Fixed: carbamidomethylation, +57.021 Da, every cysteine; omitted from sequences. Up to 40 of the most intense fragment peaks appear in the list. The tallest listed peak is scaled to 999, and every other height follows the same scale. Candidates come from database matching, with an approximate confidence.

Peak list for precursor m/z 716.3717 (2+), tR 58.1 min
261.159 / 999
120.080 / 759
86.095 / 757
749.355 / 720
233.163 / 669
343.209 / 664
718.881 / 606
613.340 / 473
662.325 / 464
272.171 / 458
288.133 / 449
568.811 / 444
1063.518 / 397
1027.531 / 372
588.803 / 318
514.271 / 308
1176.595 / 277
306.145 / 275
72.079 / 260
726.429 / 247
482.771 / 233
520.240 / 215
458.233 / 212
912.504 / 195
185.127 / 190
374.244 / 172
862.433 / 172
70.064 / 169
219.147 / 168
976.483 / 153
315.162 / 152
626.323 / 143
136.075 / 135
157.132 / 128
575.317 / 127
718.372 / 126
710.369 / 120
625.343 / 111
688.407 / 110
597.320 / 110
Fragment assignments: 272.171 -> y2 | 514.271 -> y4 | 613.340 -> y5 | 726.429 -> y6 | 912.504 -> y7 | 1027.531 -> y8 | 306.145 -> b3 | 520.240 -> b5 | 288.133 -> b3-H2O | 70.064 -> Imm-P | 72.079 -> Imm-V | 86.095 -> Imm-L/I | 120.080 -> Imm-F
Match: ASFVDWLVNQPR
Estimated probability: 99%
Formula: C66H98N18O18
Calculated monoisotopic mass: 1430.7306 Da
Matched intensity: 38%
Bonds covered: 7 of 11
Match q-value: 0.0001
Measured neutral mass: 1430.729 Da

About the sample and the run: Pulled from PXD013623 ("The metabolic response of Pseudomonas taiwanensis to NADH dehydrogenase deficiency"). The sample comes from Pseudomonas taiwanensis. Cells sampled at OD600 0.5, 2.5 and after glucose depletion; proteins extracted from biomass and prepared for shotgun proteomics by a published protocol; LC-MS on an Agilent 6550 iFunnel Q-TOF. Experimental condition: strain: VLB120; material: cells. Protease for the digest: trypsin. The mass spectrometer used for acquisition was 6550 iFunnel Q-TOF LC/MS.